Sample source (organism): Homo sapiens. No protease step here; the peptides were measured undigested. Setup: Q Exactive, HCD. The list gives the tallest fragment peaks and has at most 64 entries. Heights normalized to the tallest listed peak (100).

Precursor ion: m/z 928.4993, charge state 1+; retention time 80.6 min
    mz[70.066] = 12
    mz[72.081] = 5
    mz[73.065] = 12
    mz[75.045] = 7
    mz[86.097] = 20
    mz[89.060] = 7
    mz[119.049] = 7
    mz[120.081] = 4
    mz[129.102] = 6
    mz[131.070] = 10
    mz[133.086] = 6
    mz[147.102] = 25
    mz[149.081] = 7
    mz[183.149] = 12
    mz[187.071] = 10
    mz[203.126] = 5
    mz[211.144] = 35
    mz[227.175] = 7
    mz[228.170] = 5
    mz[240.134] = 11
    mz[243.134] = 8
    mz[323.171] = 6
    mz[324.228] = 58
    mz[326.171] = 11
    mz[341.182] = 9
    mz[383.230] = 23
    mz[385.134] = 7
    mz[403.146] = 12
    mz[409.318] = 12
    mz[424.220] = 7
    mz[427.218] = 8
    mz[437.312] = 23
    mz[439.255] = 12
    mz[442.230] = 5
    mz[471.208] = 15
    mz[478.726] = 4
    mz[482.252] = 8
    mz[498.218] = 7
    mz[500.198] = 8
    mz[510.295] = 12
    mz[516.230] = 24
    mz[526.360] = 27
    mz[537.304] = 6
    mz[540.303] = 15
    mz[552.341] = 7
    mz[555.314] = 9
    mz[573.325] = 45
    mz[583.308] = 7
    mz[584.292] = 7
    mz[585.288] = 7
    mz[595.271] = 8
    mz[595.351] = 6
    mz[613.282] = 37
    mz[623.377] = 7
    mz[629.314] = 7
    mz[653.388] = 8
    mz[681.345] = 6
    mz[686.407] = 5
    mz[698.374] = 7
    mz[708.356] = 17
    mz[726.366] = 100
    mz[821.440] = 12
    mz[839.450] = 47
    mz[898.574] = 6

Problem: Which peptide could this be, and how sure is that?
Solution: GETDPLLIA (confidence 98%)

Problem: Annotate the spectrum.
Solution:
70.066: immonium P
86.097: immonium L/I
187.071: b2
324.228: internal PLL
326.171: internal DPL
385.134: b4-H2O
403.146: b4
427.218: internal TDPL
437.312: internal PLLI
439.255: internal DPLL
500.198: b5
526.360: y5
585.288: a6
595.271: b6-H2O
613.282: b6
623.377: y6-H2O
698.374: a7
708.356: b7-H2O
726.366: b7
821.440: b8-H2O
839.450: b8